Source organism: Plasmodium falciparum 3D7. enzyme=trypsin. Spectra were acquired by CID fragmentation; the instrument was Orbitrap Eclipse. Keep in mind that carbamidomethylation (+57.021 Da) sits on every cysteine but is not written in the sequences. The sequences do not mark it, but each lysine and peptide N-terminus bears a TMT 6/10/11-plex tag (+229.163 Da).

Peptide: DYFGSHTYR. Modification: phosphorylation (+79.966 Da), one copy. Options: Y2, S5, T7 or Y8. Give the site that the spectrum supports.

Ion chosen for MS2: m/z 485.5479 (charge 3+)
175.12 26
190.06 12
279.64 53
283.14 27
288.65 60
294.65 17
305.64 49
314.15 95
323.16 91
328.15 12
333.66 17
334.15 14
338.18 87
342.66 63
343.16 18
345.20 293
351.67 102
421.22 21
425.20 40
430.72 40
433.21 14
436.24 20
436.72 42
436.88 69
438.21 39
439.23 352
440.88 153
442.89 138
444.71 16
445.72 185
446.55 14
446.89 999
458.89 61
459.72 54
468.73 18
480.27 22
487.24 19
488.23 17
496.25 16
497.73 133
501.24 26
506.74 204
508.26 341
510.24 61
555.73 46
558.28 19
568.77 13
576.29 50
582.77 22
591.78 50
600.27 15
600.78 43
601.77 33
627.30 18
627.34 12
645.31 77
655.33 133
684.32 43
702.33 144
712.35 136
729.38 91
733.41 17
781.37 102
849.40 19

The site is S5, and the peptide is written DYFGS[Phospho]HTYR. For y4^2+ at 288.65, y3 at 439.23 and y4 at 576.29, S5 gives a match and placement on T7 gives none. Looking at b2 at 508.26, b3 at 655.33 and b4 at 712.35, the match is with S5, not with Y2. Localization to S5 is in line with y4^2+ at 288.65, y2 at 338.18 and y3 at 439.23; localization to Y8 is not.

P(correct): 99%
Ions assigned: 439.23 -> y3; 508.26 -> b2; 345.20 -> b1; 506.74 -> y8-H3PO4^2+; 702.33 -> y6-H3PO4; 712.35 -> b4; 655.33 -> b3; 351.67 -> y6-H3PO4^2+; 781.37 -> b5-H3PO4; 323.16 -> y5-H3PO4^2+; 338.18 -> y2; 645.31 -> y5-H3PO4; 510.24 -> b7-H3PO4^2+; 288.65 -> y4^2+; 459.72 -> b6-H3PO4^2+; 279.64 -> y4-H2O^2+; 576.29 -> y4; 591.78 -> b8-H3PO4^2+; 555.73 -> y8^2+; 425.20 -> y7-H3PO4^2+; 175.12 -> y1; 480.27 -> a2; 421.22 -> y3-H2O; 558.28 -> y4-H2O; 849.40 -> y7-H3PO4; 627.34 -> a3